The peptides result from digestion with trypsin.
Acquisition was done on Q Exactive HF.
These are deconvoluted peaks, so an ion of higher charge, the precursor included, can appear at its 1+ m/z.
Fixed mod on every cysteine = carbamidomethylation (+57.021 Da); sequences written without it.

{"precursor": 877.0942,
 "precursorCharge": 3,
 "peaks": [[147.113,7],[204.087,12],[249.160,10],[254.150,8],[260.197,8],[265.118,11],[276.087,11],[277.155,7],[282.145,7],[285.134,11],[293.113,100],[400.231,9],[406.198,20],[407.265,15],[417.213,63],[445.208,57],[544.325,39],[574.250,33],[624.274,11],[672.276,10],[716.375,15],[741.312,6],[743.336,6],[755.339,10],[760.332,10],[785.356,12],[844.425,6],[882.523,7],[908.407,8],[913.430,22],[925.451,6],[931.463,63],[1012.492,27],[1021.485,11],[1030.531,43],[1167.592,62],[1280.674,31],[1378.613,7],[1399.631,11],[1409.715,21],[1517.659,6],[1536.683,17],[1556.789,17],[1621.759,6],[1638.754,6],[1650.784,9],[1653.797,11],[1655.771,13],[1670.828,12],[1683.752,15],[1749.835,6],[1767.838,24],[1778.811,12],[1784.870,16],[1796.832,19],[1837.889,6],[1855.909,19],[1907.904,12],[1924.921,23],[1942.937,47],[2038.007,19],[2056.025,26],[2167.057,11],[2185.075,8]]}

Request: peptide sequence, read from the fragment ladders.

Precursor: m/z 877.0942; charge: 3+; neutral mass: 2628.261 Da.

Starting from water plus a proton (19.018), the y series reads from the C-terminus:
y1 147.113: +128.095 = K
y2 260.197: +113.084 = L/I
y3 407.265: +147.068 = F
y4 544.325: +137.060 = H
y6 716.375: +172.050 = tentatively D + G, order unknown
y7 844.425: +128.050 = Q
y8 931.463: +87.038 = S
y9 1030.531: +99.068 = V
y10 1167.592: +137.061 = H
y11 1280.674: +113.082 = L/I
y12 1409.715: +129.041 = E
y13 1556.789: +147.074 = F
y14 1670.828: +114.039 = N
y15 1784.870: +114.042 = N
y16 1855.909: +71.039 = A
y17 1942.937: +87.028 = S
y18 2056.025: +113.088 = L/I
y19 2185.075: +129.050 = E
From: last y ion; to: whole peptide (MH+); difference: 444.19 = residues not identified by this step

b series read N-terminus first; origin at a proton (1.007):
b(n) 282.145: +281.138 = residues not identified by this step
b(n) 445.208: +163.063 = Y
b(n) 574.250: +129.042 = E

These steps get as far as <281.138>YELSANNFELHVSQ<172.050>HFLK, leaving the gaps open. Read L as L or I.

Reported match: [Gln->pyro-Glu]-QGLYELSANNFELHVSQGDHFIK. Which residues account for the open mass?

281.138 Da is [Gln->pyro-Glu]-QGL, whose residues add up to 281.138.
172.050 Da is GD, whose residues add up to 172.048.
Total: 2628.261 Da calculated, 2628.261 Da from the precursor.

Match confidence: confident
Peak labels: {"internal YE": 293.113, "a4": 417.213, "y8": 931.463, "y10": 1167.592, "b4": 445.208, "y17": 1942.937, "y9": 1030.531, "y4": 544.325, "b5": 574.250, "y11": 1280.674, "y18": 2056.025, "b16-H2O": 1767.838, "y17-H2O": 1924.921, "y12": 1409.715, "internal LYE": 406.198, "y18-H2O": 2038.007, "y16": 1855.909, "y13": 1556.789, "y15": 1784.870, "y6": 716.375, "y3": 407.265, "y14": 1670.828, "y14-NH3": 1653.797, "b3-NH3": 265.118, "internal HF": 285.134, "y19-H2O": 2167.057, "internal LY-CO": 249.160, "y19": 2185.075, "a3": 254.150, "y2": 260.197, "internal LY": 277.155, "y1": 147.113, "b3": 282.145, "y7": 844.425, "y16-H2O": 1837.889}